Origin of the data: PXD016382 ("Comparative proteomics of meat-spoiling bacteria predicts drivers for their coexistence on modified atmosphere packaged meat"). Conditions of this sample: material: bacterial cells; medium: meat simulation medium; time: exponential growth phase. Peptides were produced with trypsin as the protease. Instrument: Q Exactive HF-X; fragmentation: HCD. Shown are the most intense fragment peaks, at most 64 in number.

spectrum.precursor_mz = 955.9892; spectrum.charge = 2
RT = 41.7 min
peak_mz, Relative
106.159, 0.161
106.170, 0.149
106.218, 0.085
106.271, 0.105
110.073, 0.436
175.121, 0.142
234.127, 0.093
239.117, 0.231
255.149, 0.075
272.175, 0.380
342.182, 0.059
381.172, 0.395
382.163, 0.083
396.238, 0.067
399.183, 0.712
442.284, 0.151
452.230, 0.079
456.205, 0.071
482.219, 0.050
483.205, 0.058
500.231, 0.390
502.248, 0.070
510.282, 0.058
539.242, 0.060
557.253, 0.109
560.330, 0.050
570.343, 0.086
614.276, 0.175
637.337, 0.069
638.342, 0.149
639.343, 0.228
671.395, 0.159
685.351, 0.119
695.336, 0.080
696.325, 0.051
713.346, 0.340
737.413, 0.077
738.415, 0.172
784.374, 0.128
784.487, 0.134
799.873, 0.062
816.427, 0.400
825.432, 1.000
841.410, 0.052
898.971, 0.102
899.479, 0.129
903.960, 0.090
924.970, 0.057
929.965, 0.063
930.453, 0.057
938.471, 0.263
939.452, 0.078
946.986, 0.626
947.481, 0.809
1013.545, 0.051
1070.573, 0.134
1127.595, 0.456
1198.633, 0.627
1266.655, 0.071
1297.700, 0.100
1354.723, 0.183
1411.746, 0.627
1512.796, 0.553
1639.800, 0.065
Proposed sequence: NFHTGGVAGGNDITQGLPR 99%
Chemical formula: C81H127N27O27
Calculated mass: 1909.9395 Da
Error: +12.7 ppm
Matched intensity: 79%
Precursor neutral mass: 1909.964 Da
Stretches of unproven order: N11-I13, G16-L17
Annotation: 175.12 y1 | 272.18 y2 | 442.28 y4 | 570.34 y5 | 671.40 y6 | 1013.55 y9 | 1070.57 y10 | 1127.60 y11 | 1198.63 y12 | 1297.70 y13 | 1354.72 y14 | 1411.75 y15 | 1512.80 y16 | 825.43 y17²⁺ | 898.97 y18²⁺ | 399.18 b3 | 500.23 b4 | 557.25 b5 | 614.28 b6 | 713.35 b7 | 841.41 b9 | 1639.80 b17 | 255.15 y2-NH3 | 816.43 y17-H2O²⁺ | 381.17 b3-H2O | 482.22 b4-H2O | 483.21 b4-NH3 | 539.24 b5-H2O | 695.34 b7-H2O | 696.33 b7-NH3 | 234.13 a2 | 685.35 a7 | 946.99 parent-H2O²⁺ | 947.48 parent-NH3²⁺ | 239.12 internal HT | 110.07 immonium H | 899.48 y18²⁺ isotope